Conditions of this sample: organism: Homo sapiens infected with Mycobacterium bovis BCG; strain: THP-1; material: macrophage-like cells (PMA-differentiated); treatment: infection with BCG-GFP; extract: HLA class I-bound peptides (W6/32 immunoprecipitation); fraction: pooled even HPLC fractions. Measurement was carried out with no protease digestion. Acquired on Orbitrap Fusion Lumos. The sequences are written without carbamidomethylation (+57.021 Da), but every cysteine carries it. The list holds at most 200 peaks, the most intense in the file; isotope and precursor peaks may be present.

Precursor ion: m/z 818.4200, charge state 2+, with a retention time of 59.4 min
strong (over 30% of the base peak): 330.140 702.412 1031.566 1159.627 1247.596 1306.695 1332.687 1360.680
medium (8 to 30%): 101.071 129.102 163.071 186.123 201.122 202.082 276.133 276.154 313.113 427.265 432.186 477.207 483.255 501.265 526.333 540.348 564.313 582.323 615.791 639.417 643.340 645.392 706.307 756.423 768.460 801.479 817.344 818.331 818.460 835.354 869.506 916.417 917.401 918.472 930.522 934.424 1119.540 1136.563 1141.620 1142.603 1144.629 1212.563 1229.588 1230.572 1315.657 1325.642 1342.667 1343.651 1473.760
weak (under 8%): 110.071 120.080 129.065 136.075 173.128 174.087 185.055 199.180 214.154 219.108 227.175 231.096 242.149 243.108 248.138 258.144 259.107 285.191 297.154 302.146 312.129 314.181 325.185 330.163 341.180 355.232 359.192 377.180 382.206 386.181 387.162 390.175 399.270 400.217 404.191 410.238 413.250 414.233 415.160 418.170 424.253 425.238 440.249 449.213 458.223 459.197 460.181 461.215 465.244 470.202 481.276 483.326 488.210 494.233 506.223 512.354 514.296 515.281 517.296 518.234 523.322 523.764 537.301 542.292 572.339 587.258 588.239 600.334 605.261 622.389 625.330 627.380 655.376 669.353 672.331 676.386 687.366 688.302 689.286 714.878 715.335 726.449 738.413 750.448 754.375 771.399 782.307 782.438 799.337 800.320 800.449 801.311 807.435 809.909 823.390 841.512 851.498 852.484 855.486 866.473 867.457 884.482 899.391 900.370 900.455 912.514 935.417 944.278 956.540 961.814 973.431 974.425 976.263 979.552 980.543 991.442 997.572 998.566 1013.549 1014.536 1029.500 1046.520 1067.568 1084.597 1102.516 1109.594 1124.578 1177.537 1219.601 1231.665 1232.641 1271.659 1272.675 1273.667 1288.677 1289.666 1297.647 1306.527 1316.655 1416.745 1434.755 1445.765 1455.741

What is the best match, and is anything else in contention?
SNQFQTEVGKQLISG
Estimated confidence: confident

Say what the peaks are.
- 101.071: Q immonium
- 120.080: F immonium
- 163.071: y2
- 173.128: internal IS-28
- 174.087: a2
- 185.055: b2-17
- 186.123: internal GK
- 199.180: internal LI-28
- 201.122: internal IS
- 202.082: b2
- 214.154: internal QL-28
- 227.175: internal LI
- 231.096: internal TE
- 242.149: internal QL
- 243.108: internal NQ
- 248.138: internal QF-28
- 258.144: y3-18
- 276.133: internal QF
- 276.154: y3
- 285.191: internal VGK
- 302.146: a3
- 312.129: b3-18
- 313.113: b3-17
- 314.181: internal GKQ
- 330.140: b3
- 330.163: internal TEV
- 355.232: internal QLI
- 377.180: internal FQT
- 390.175: internal NQF
- 404.191: internal QFQ
- 413.250: internal VGKQ
- 414.233: internal EVGK
- 427.265: internal GKQL
- 449.213: a4
- 458.223: internal QTEV
- 459.197: b4-18
- 460.181: b4-17
- 477.207: b4
- 483.326: internal KQLI
- 506.223: internal FQTE
- 517.296: y5
- 518.234: internal NQFQ
- 587.258: b5-18
- 588.239: b5-17
- 605.261: b5
- 615.791: b11-17^2+
- 627.380: y6-18
- 645.392: y6
- 672.331: b12-17^2+
- 688.302: b6-18
- 689.286: b6-17
- 702.412: y7
- 706.307: b6
- 801.479: y8
- 809.909: parent-17^2+
- 835.354: b7
- 912.514: y9-18
- 916.417: b8-18
- 917.401: b8-17
- 930.522: y9
- 934.424: b8
- 973.431: b9-18
- 974.425: b9-17
- 991.442: b9
- 1013.549: y10-18
- 1014.536: y10-17
- 1031.566: y10
- 1102.516: b10-17
- 1119.540: b10
- 1141.620: y11-18
- 1142.603: y11-17
- 1159.627: y11
- 1219.601: a11
- 1229.588: b11-18
- 1230.572: b11-17
- 1247.596: b11
- 1288.677: y12-18
- 1306.695: y12
- 1332.687: a12
- 1342.667: b12-18
- 1343.651: b12-17
- 1360.680: b12
- 1416.745: y13-18
- 1434.755: y13
- 1445.765: a13
- 1455.741: b13-18
- 1473.760: b13